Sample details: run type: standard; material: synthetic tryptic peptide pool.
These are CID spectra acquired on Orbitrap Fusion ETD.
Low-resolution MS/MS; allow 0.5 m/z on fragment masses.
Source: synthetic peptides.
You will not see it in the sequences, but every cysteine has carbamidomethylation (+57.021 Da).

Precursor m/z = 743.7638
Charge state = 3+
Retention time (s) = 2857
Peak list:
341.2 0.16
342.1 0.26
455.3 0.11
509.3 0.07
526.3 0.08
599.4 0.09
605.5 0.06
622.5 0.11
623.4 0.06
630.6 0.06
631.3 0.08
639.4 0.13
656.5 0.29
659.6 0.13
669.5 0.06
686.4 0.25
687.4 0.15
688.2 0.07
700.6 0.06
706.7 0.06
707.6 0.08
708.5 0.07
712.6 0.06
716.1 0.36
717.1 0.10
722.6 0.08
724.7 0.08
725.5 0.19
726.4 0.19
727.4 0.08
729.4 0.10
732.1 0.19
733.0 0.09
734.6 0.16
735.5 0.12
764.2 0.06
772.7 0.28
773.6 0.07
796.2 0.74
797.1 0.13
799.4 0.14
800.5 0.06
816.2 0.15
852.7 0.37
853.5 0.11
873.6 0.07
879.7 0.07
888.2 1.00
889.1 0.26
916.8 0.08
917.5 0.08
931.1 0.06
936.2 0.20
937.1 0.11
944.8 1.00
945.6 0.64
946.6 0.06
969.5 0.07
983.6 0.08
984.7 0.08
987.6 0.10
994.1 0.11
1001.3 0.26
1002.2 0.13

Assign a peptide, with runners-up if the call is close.
* NNLLALPRPSALGILSNSGPPK	0.99

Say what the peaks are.
341.2 y3 +PPK, 599.4 y6 +NSG, 686.4 y7 +S, 799.4 y8 +L, 969.5 y10 +GI, 669.5 y14++, 796.2 y16++ +PR, 852.7 y17++ +L, 888.2 y18++ +A, 944.8 y19++ +L, 1001.3 y20++ +L, 342.1 b3 +NNL, 455.3 b4 +L, 526.3 b5 +A, 639.4 b6 +L, 631.3 b12++, 659.6 b13++ +G, 716.1 b14++ +I, 772.7 b15++ +L, 816.2 b16++ +S, 916.8 b18++ +NS, 509.3 b5-NH3, 800.5 y8 M+1

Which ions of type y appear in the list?
y3, y6, y7, y8, y10, y14, y16, y17, y18, y19 and y20.

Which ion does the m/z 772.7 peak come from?
You are looking at b15++ at m/z 772.7, which corresponds to the first 15 residues (NNLLALPRPSALGIL), charge 2+.

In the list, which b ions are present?
b3, b4, b5, b6, b12, b13, b14, b15, b16 and b18.

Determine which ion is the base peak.
Ion y18++ is the peak at m/z 888.2: the last 18 residues (ALPRPSALGILSNSGPPK), charge 2+.